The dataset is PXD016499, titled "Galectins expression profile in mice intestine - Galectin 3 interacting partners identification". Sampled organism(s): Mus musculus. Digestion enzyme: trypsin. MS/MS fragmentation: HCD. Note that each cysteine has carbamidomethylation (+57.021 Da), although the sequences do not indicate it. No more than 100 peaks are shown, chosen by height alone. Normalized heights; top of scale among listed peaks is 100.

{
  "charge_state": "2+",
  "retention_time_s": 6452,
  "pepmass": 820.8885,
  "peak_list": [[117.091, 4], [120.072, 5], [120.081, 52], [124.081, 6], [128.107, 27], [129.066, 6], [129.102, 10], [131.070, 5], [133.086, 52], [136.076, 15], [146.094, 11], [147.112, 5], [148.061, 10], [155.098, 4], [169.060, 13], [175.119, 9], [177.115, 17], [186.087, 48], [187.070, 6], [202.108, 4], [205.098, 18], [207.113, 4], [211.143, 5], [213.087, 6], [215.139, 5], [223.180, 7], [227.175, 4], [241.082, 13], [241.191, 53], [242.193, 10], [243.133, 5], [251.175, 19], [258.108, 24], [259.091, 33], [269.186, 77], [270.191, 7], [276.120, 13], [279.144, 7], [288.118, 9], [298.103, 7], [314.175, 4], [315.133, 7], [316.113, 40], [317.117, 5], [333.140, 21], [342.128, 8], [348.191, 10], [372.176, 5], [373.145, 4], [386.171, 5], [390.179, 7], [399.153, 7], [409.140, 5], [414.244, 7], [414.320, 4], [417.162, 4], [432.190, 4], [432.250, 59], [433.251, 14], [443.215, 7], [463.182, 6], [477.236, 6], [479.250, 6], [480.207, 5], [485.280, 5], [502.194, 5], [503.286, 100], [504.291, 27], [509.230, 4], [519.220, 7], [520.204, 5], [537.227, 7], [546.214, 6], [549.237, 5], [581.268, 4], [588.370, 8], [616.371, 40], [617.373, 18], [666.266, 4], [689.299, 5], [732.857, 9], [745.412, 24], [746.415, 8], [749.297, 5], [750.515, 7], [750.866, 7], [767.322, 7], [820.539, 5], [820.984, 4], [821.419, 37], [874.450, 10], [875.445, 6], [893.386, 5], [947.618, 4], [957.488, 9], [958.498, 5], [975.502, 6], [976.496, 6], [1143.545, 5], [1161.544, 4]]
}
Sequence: [Acetyl]-LLYAIEETEGFGQE
Estimated confidence: 0.90
Runners-up: n/a
Molecular formula: C74H109N15O27
Backbone bonds with an ion: 12 of 13
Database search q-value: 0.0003
Protein: NEDD4-like E3 ubiquitin-protein ligase WWP2 (Wwp2, Q9DBH0)
Location: 857-870
Residues whose order the peaks leave open: L1-L2
Identified fragments: 503.286 [b4], 269.186 [b2], 432.250 [b3], 241.191 [a2], 120.081 [Imm-F], 186.087 [internal-GQ], 316.113 [y3-NH3], 616.371 [b5], 259.091 [y2-NH3], 128.107 [a1], 504.291 [b4 isotope], 745.412 [b6], 258.108 [y2-H2O], 333.140 [y3], 251.175 [b2-H2O], 617.373 [b5 isotope], 205.098 [internal-GF], 136.076 [Imm-Y], 433.251 [b3 isotope], 276.120 [y2], 169.060 [internal-EG-H2O], 148.061 [y1], 874.450 [b7], 348.191 [internal-LYA], 242.193 [a2 isotope], 288.118 [internal-TEG], 957.488 [b8-H2O], 746.415 [b6 isotope], 537.227 [y5], 767.322 [y7], 519.220 [y5-H2O], 414.244 [b3-H2O], 315.133 [y3-H2O], 270.191 [b2 isotope], 443.215 [internal-AIEE], 390.179 [internal-GFGQ], 975.502 [b8], 463.182 [y4-NH3], 187.070 [internal-EG], 477.236 [internal-YAIE], 485.280 [b4-H2O], 215.139 [internal-IE-CO], 958.498 [b8-H2O isotope], 1143.545 [b10-H2O], 480.207 [y4], 317.117 [y3-NH3 isotope], 749.297 [y7-H2O], 372.176 [internal-IEE], 243.133 [internal-IE], 520.204 [y5-NH3], 666.266 [y6], 417.162 [internal-ETEG]